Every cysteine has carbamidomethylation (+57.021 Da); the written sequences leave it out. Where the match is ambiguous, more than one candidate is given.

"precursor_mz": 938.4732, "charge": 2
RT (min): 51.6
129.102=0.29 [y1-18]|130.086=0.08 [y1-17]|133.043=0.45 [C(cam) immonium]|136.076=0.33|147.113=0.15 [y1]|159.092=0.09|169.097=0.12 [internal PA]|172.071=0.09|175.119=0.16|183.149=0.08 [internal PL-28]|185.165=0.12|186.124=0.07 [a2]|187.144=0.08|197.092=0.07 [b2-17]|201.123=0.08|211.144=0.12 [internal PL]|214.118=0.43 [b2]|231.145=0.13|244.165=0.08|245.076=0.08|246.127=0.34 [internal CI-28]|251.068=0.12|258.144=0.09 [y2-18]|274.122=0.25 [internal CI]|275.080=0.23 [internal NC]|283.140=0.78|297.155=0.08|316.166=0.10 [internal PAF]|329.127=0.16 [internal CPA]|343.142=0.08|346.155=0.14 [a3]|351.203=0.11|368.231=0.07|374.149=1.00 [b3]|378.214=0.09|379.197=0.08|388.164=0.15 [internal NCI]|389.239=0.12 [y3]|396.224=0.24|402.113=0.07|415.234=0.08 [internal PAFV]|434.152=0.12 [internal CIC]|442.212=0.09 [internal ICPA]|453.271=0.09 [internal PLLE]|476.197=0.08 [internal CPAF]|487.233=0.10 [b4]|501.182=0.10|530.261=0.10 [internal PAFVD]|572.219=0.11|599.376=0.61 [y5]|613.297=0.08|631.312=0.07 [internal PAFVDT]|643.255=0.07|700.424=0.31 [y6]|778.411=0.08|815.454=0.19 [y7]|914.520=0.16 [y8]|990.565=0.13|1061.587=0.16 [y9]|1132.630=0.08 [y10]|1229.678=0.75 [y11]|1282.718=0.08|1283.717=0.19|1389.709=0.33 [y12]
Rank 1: VNCICPAFVDTPLLEK [very high, 99%]
Modified residues: only the fixed ones | Formula: C83H134N20O25S2 | Mass error: +2.6 ppm | Share of listed intensity explained: 67% | Order not fixed by the main ion series: V1-N2, P12-L13, L14-E15

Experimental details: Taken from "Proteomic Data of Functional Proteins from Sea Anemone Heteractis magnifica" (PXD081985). Sample conditions: organism: Heteractis magnifica; material: tentacle tissue. The proteins had been digested by trypsin. Setup: Q Exactive, HCD.